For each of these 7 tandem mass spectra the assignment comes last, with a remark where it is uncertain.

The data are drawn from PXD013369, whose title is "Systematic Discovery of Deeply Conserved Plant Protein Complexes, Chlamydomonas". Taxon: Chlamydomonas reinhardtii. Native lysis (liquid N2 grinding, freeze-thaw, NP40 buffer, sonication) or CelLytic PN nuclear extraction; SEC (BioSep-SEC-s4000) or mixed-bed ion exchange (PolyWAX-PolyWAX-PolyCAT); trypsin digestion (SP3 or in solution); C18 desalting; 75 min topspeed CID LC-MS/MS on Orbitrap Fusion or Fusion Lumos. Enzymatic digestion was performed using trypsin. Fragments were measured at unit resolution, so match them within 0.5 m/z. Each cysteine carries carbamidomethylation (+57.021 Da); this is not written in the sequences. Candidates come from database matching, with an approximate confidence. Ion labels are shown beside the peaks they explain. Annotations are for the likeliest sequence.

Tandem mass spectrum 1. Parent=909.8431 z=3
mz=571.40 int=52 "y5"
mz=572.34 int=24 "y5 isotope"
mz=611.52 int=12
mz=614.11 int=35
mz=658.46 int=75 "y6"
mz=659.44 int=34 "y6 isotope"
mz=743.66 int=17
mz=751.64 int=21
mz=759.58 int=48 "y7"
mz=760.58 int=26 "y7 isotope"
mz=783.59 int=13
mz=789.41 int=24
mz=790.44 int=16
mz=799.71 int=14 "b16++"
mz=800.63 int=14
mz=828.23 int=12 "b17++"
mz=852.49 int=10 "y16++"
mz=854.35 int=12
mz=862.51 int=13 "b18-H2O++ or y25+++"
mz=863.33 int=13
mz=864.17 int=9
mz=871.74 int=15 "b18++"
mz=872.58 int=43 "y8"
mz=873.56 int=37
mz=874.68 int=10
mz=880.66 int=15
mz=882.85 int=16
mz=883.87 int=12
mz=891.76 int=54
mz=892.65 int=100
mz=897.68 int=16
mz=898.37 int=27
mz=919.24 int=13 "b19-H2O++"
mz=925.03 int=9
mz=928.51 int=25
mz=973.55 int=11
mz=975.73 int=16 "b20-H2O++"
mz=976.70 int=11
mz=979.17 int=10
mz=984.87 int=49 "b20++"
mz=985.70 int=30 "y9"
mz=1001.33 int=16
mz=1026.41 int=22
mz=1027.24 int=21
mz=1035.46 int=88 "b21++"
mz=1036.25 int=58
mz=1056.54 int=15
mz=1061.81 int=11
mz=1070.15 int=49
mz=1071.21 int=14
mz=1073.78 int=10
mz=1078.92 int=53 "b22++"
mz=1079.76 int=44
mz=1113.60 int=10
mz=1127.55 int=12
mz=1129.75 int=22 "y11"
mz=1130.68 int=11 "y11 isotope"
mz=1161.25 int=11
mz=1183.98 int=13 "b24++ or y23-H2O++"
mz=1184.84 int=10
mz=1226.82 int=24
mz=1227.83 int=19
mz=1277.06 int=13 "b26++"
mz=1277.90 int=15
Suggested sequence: AAAEIPKGGEVSLNFLGSLLTSPLSVR with an M+1 precursor
Confidence: 65%
Next best: AAAEIPKGGEVSLN[+0.9840]FLGSLLTSPLSVR 25%

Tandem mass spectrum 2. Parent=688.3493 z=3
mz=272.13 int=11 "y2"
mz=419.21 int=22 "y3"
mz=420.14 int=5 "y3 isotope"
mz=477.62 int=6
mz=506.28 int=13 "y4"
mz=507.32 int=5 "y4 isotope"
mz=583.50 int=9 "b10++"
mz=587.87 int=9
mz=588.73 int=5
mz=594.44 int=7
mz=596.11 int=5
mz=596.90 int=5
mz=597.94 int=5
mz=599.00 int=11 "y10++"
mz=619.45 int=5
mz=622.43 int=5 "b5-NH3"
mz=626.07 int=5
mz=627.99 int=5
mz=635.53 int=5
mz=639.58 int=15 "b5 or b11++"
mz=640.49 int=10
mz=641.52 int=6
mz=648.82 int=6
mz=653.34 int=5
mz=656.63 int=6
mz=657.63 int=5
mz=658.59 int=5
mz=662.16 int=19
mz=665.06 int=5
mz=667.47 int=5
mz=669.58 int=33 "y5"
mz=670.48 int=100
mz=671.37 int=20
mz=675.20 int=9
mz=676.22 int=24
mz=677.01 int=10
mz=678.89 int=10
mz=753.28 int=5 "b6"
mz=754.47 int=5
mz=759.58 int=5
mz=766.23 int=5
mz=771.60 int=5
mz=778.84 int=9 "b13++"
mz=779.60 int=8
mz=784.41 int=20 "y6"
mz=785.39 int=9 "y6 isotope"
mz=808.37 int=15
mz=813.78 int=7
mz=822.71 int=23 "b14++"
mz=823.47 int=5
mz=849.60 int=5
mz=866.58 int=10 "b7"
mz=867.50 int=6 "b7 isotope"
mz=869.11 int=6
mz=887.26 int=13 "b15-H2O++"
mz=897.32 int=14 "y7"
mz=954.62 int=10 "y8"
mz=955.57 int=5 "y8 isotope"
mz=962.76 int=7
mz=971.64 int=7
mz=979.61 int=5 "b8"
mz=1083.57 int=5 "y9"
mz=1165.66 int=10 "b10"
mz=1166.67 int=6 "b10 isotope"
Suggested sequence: FSQLYNILEGLDYSFPR with an M+1 precursor
Confidence: 99%
Next best: none found

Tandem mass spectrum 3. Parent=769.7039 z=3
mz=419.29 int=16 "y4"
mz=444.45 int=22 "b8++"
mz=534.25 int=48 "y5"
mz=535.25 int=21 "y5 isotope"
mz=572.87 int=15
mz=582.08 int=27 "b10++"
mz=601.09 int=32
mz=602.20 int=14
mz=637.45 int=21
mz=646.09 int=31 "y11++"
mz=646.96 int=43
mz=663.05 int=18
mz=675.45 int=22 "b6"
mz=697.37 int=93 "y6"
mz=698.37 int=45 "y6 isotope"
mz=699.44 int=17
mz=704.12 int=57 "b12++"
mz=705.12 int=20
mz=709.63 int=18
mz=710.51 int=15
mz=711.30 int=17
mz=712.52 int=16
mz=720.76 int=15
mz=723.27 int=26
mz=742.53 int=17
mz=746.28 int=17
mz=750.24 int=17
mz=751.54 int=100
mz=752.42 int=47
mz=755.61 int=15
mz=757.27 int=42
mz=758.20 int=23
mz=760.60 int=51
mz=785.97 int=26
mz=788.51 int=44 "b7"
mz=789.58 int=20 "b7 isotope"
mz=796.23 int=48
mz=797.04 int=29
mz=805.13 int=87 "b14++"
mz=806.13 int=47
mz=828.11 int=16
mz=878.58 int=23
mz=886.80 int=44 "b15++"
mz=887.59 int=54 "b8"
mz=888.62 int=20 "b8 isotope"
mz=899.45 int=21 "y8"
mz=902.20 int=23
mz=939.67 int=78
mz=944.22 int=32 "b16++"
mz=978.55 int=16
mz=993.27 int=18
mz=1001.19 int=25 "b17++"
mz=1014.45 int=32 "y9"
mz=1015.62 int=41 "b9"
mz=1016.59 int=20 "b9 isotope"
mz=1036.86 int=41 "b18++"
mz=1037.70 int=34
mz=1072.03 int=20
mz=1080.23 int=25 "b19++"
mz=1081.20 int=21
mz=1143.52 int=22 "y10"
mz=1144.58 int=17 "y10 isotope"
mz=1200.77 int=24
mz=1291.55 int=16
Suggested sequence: RFGNTVLVQFEDMAYDNASK with an M+2 precursor
Confidence: 98%
Next best: none found

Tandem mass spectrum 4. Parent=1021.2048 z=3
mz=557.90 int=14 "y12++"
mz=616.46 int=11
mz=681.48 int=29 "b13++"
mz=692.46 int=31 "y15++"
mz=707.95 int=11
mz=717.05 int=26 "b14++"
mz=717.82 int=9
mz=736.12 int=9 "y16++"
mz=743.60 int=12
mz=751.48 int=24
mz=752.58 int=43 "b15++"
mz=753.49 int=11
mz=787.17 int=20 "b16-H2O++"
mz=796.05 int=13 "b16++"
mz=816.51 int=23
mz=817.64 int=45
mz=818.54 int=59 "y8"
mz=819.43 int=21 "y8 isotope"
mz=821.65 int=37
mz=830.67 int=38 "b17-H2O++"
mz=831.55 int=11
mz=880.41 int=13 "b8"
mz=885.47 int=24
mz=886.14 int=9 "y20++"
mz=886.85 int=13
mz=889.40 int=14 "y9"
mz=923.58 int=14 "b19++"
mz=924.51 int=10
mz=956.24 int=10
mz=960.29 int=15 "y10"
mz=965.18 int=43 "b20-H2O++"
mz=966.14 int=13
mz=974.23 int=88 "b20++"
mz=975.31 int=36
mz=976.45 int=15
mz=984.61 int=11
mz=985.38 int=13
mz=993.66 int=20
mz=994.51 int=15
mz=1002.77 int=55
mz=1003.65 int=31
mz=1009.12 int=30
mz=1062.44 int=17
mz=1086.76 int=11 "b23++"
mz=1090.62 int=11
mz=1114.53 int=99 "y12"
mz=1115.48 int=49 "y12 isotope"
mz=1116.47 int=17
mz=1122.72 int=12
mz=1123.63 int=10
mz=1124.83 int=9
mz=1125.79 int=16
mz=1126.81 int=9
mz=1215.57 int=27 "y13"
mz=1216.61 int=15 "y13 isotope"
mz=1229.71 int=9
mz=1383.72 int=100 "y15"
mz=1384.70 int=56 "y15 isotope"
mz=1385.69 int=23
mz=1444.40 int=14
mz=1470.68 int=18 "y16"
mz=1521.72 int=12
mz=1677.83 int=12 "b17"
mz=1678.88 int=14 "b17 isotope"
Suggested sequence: RVVSVEPLPEALAAASSPATPGAAADADSALR with an M+1 precursor
Confidence: 90%
Next best: none found

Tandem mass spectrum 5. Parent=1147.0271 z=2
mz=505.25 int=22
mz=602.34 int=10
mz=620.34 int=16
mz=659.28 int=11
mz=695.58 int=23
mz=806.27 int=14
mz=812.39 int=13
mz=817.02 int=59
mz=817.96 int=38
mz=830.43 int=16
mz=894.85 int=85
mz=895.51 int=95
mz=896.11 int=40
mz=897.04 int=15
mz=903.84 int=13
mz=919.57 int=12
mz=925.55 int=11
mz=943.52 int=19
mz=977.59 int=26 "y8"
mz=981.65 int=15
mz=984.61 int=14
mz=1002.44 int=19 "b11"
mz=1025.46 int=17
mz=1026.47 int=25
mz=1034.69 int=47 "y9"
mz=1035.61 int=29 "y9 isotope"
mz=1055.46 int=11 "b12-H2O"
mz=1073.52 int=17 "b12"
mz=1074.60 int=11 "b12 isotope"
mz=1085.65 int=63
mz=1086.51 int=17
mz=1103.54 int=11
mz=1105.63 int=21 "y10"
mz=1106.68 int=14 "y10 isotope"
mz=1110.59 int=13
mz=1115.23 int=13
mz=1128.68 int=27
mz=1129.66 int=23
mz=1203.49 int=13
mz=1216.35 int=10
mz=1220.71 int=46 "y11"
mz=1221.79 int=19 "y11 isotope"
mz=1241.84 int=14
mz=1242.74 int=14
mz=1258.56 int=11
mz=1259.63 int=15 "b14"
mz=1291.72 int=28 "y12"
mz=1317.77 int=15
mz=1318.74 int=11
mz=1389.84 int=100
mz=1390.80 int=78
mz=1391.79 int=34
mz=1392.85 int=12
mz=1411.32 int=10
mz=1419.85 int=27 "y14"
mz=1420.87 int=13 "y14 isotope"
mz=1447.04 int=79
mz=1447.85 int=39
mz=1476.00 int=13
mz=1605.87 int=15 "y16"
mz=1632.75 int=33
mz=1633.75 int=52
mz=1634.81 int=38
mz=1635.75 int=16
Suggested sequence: AAAEVMDGEGAAN[+0.9840]AGPDYSIVQR
Confidence: 85%
Next best: none found

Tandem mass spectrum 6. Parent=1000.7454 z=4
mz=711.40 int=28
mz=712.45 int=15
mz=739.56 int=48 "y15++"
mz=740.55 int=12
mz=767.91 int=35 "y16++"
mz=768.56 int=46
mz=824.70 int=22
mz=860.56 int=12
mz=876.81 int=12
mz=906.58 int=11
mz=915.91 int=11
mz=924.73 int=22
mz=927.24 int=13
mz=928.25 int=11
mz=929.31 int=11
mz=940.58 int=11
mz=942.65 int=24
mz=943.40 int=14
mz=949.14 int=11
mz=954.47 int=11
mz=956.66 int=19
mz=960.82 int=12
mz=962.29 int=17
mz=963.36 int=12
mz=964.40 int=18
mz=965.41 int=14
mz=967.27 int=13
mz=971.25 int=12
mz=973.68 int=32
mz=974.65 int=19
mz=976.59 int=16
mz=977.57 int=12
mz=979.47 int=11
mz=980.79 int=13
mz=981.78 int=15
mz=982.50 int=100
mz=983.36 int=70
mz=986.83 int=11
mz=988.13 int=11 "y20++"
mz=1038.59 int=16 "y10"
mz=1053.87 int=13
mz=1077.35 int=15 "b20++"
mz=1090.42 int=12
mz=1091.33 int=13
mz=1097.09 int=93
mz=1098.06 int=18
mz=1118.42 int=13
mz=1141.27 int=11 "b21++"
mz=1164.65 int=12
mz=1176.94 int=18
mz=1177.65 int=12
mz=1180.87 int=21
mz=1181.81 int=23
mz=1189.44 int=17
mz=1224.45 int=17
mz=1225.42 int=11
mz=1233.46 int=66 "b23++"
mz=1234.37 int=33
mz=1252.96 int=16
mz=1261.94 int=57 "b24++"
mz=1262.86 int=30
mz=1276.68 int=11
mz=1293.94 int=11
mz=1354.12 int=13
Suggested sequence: AAEGDALDHELVEDLSFLVQQALGPSPSAGYASSGQLQK with an M+1 precursor
Confidence: 75%
Next best: none found

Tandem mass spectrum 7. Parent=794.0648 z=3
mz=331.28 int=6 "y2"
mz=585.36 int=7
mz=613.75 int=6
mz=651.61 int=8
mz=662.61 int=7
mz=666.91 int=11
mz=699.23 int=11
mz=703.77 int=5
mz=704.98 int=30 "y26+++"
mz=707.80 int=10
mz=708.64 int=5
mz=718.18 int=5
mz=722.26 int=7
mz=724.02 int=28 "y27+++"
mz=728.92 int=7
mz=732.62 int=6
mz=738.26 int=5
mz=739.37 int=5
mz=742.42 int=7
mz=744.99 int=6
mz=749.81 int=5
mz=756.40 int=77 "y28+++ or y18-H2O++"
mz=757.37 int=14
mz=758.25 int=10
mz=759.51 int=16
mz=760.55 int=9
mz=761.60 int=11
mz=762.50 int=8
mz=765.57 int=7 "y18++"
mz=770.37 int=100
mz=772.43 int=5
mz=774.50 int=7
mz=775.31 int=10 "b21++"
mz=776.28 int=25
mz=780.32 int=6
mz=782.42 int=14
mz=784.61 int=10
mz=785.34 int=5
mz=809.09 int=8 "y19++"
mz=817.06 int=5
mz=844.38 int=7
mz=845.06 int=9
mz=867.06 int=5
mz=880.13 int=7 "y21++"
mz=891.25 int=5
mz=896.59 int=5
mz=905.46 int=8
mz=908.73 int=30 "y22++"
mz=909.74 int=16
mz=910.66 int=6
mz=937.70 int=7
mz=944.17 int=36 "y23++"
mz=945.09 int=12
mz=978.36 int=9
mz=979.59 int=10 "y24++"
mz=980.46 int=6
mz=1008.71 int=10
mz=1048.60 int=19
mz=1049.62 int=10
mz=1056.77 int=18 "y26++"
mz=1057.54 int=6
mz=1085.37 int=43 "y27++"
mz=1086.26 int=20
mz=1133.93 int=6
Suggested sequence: LPGPGAAGAASGTGVGGGVGGVGGDGDRR with an M+1 precursor
Confidence: 99%
Next best: none found